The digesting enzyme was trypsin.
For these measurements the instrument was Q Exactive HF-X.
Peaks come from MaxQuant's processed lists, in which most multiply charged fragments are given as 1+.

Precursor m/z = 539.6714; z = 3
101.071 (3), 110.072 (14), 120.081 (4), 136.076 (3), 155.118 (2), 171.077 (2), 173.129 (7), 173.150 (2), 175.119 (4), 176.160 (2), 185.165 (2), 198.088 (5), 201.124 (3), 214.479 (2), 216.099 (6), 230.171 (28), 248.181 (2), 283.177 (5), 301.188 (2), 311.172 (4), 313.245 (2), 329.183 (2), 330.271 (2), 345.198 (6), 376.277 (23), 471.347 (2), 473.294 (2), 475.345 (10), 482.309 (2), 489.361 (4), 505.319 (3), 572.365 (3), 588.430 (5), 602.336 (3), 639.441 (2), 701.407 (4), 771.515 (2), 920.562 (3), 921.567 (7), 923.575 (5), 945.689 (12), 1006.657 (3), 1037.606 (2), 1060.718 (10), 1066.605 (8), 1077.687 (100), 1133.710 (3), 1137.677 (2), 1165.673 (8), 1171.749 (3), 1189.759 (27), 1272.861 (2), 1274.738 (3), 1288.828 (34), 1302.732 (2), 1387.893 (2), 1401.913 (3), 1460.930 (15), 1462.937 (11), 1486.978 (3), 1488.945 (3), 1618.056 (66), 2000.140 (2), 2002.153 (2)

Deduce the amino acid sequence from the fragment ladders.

The precursor appears at m/z 539.6714 with charge 3+; its neutral mass is 1615.992 Da.

y ladder as read from the C-terminus, with water plus a proton (19.018) as the base:
y1 376.277: +357.259 = K(+229.16)
y2 475.345: +99.068 = V
y3 588.430: +113.085 = L/I
y4 945.689: +357.259 = K(+229.16)
y5 1060.718: +115.029 = D
y6 1189.759: +129.041 = E
y7 1288.828: +99.069 = V
y8 1401.913: +113.085 = L/I
y9 1488.945: +87.032 = S
What remains between the final y ion and the whole peptide (MH+)? 128.05 = possibly Q, or A + G (order not shown)

b series, N-terminal end first, starting from the mass of a proton (1.007):
b(n) 216.099: +215.092 = possibly N + T, or Q + S (order not shown)
b(n) 329.183: +113.084 = L/I

Partial sequence: [128.05]SLVEDK[TMT6plex]LVK[TMT6plex]. L stands for leucine or isoleucine, which have the same mass.

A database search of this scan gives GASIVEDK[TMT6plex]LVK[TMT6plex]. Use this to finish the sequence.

The gap of 128.05 is GA, calculated 128.059.
Total: 1615.991 Da calculated, 1615.992 Da from the precursor.

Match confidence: almost certain, 99%
Identified fragments: 101.07 -> a2, 198.09 -> b3-18, 216.10 -> b3, 230.17 -> whole tag, 301.19 -> a4, 311.17 -> b4-18, 329.18 -> b4, 376.28 -> y1, 475.35 -> y2, 588.43 -> y3, 602.34 -> internal-EDK[TMT6plex], 701.41 -> internal-VEDK[TMT6plex], 945.69 -> y4, 1060.72 -> y5, 1171.75 -> y6-18, 1189.76 -> y6, 1288.83 -> y7, 1401.91 -> y8, 1488.95 -> y9